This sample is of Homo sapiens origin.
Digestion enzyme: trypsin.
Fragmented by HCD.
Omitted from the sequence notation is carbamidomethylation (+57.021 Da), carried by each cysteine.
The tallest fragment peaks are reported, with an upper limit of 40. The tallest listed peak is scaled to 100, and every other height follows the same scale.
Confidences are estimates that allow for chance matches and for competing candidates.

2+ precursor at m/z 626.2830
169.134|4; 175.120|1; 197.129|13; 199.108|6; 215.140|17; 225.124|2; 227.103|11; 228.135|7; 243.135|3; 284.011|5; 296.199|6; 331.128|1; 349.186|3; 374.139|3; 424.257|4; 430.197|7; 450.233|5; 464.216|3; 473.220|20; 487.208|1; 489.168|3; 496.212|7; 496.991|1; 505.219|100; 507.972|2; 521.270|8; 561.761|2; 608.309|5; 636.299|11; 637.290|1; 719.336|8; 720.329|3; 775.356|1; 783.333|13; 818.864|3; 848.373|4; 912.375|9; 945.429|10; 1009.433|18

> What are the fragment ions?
{"y1 +R": 175.120, "y3 +SS": 349.186, "y4 +T": 450.233, "y5 +A": 521.270, "y6 +D": 636.299, "y7 +M(ox)": 783.333, "y8 +E": 912.375, "y9 +P": 1009.433, "y9(2+)": 505.219, "y10(2+) +L": 561.761, "b2 +EL": 243.135, "y7-CH4SO": 719.336, "y8-CH4SO": 848.373, "y9-CH4SO": 945.429, "y9-CH4SO(2+)": 473.220, "y9-H2O(2+)": 496.212, "b2-H2O": 225.124, "a2": 215.140, "internal-PE-CO": 199.108, "internal-PE": 227.103, "internal-PEM(ox)": 374.139, "internal-PEM(ox)D": 489.168}

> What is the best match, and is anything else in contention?
ELPEM(ox)DATSSR (confidence 0.99)